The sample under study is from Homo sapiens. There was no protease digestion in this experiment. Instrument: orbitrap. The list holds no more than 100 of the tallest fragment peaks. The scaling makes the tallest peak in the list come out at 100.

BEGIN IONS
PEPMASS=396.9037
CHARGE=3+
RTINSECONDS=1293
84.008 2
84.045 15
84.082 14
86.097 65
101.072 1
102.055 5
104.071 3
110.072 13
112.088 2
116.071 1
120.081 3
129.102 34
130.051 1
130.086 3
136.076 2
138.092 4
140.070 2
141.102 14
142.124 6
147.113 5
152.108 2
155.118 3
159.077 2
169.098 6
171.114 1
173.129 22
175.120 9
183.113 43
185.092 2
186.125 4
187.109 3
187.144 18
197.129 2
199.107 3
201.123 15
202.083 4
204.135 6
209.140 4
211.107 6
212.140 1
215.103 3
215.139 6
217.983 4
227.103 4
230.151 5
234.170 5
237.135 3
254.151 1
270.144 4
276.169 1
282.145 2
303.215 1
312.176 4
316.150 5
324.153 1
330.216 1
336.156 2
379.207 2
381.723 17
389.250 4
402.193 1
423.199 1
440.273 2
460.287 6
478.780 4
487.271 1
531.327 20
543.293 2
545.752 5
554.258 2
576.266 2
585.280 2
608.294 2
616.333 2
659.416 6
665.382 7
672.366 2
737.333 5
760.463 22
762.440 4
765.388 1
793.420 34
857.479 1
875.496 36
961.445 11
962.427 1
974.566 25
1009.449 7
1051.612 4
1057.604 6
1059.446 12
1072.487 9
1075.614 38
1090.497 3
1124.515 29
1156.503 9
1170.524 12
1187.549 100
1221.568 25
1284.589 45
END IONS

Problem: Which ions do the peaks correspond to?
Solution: K-NH3 immonium at 84.082 | L/I immonium at 86.097 | y1-H2O at 129.102 | y1-NH3 at 130.086 | y1 at 147.113 | y2-H2O at 186.125 | y2-NH3 at 187.109 | a2 at 187.144 | b2-H2O at 197.129 | y2 at 204.135 | b2 at 215.139 | internal TVD at 316.150 | y7++ at 330.216 | y4 at 389.250 | y5 at 460.287 | y10-H2O++ at 478.780 | y6 at 531.327 | y7 at 659.416 | y8 at 760.463 | b9 at 857.479 | y9 at 875.496 | y10 at 974.566 | y11-H2O at 1057.604 | y11 at 1075.614

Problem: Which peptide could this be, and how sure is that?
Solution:
1. ITVDTKAAGKGK (confident)

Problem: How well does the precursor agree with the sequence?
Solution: Error in ppm: +1.6 (calculated m/z 396.9031).

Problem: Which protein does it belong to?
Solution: Filamin-A (FLNA, P21333), residues 1672 to 1683.

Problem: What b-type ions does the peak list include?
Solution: b2 and b9.